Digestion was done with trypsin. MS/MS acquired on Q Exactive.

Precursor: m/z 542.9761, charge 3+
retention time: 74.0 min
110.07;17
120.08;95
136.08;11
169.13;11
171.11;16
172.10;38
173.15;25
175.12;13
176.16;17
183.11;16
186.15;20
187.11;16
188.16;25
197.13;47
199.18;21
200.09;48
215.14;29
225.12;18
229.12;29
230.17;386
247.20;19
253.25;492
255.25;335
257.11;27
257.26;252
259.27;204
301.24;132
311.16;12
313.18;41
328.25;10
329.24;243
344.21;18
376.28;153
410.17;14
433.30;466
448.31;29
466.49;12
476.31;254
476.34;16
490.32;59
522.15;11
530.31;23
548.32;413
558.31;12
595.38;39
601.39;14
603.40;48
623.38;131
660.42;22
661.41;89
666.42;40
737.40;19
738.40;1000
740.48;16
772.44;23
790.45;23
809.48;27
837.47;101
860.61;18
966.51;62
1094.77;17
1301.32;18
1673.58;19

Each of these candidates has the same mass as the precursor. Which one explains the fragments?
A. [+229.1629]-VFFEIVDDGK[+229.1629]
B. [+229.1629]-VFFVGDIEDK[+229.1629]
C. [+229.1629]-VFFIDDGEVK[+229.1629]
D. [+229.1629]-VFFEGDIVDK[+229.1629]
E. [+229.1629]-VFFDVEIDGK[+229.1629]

E; [+229.1629]-VFFDVEIDGK[+229.1629].

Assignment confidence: 99%
Peak annotations:
376.28,y_1
433.30,y_2
548.32,y_3
661.41,y_4
790.45,y_5
329.24,b_1
476.31,b_2
623.38,b_3
738.40,b_4
837.47,b_5
966.51,b_6
530.31,y_3-H2O
772.44,y_5-H2O
301.24,a_1
448.31,a_2
595.38,a_3
809.48,a_5
229.12,internal VE
410.17,internal FFD
120.08,imm(F)
230.17,cleaved tag